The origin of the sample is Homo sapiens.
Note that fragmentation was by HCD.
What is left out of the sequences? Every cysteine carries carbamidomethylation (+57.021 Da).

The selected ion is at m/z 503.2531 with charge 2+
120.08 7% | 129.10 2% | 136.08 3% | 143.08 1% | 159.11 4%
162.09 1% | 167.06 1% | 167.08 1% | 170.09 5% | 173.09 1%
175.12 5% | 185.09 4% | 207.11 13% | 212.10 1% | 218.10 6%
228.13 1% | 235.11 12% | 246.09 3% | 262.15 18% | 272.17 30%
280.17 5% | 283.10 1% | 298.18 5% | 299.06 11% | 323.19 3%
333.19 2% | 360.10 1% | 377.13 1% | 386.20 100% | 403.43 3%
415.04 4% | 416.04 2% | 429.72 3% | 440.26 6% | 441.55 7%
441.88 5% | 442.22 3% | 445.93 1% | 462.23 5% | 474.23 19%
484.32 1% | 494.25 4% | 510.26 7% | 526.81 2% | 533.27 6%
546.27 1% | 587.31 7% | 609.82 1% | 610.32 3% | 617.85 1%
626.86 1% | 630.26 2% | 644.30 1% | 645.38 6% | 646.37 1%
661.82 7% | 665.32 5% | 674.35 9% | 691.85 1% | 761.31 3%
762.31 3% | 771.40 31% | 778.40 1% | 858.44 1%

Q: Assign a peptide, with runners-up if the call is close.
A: FSPSLPDSR
Estimated confidence: 0.99
Next best: n/a

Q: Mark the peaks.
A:
imm F	120.08
internal SP-H2O	167.08
y1	175.12
internal SP	185.09
a2	207.11
b2	235.11
y2	262.15
internal PSL-H2O	280.17
internal PSL	298.18
y7++	386.20
y8++	429.72
y4	474.23
precursor-H2O++	494.25
internal PSLPD	510.26
y5	587.31
y6	674.35
y7	771.40